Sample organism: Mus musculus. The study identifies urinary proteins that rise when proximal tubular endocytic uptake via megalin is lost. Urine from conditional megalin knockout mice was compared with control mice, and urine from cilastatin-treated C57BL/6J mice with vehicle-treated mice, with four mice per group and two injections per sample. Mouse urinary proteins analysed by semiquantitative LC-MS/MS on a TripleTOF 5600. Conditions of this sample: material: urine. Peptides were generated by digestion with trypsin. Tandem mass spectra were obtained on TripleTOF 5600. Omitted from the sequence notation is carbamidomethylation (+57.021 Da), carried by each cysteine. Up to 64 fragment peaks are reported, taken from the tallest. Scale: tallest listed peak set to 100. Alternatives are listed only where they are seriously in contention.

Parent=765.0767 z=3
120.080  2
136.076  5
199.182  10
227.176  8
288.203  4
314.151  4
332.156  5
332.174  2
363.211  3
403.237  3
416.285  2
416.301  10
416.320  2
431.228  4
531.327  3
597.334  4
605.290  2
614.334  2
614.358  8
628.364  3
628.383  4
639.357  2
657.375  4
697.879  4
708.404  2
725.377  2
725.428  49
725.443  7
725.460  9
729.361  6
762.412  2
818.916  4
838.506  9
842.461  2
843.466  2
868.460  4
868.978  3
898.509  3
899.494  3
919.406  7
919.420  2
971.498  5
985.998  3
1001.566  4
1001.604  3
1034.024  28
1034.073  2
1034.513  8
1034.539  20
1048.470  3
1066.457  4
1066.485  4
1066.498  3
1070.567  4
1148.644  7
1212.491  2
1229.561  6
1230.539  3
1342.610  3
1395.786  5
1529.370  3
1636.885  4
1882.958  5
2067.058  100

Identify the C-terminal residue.
K = lysine.

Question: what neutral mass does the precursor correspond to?
Take the m/z, subtract 1.00728, multiply what remains by 3, and you get 2292.208 Da.

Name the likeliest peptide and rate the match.
LLPSFVSSENAFYLPPDLRK (99%)

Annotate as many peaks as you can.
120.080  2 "imm(F)"
136.076  5 "imm(Y)"
199.182  10 "a2"
227.176  8 "b2"
288.203  4 "?"
314.151  4 "?"
332.156  5 "?"
332.174  2 "?"
363.211  3 "?"
403.237  3 "?"
416.285  2 "?"
416.301  10 "y3"
416.320  2 "?"
431.228  4 "PSFV internal"
531.327  3 "y4"
597.334  4 "?"
605.290  2 "PSFVSS internal"
614.334  2 "?"
614.358  8 "?"
628.364  3 "?"
628.383  4 "y5"
639.357  2 "?"
657.375  4 "?"
697.879  4 "?"
708.404  2 "y6-17"
725.377  2 "?"
725.428  49 "y6"
725.443  7 "?"
725.460  9 "?"
729.361  6 "?"
762.412  2 "?"
818.916  4 "y14^2+"
838.506  9 "y7"
842.461  2 "?"
843.466  2 "?"
868.460  4 "y15^2+"
868.978  3 "?"
898.509  3 "?"
899.494  3 "?"
919.406  7 "?"
919.420  2 "?"
971.498  5 "?"
985.998  3 "?"
1001.566  4 "y8"
1001.604  3 "?"
1034.024  28 "y18^2+"
1034.073  2 "?"
1034.513  8 "?"
1034.539  20 "?"
1048.470  3 "?"
1066.457  4 "?"
1066.485  4 "?"
1066.498  3 "?"
1070.567  4 "?"
1148.644  7 "y9"
1212.491  2 "?"
1229.561  6 "?"
1230.539  3 "?"
1342.610  3 "?"
1395.786  5 "?"
1529.370  3 "?"
1636.885  4 "?"
1882.958  5 "y16"
2067.058  100 "y18"

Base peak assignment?
The peak at m/z 2067.058 is y18: the last 18 residues (PSFVSSENAFYLPPDLRK), charge 1+.

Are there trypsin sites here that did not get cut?
After R19; 1 in total.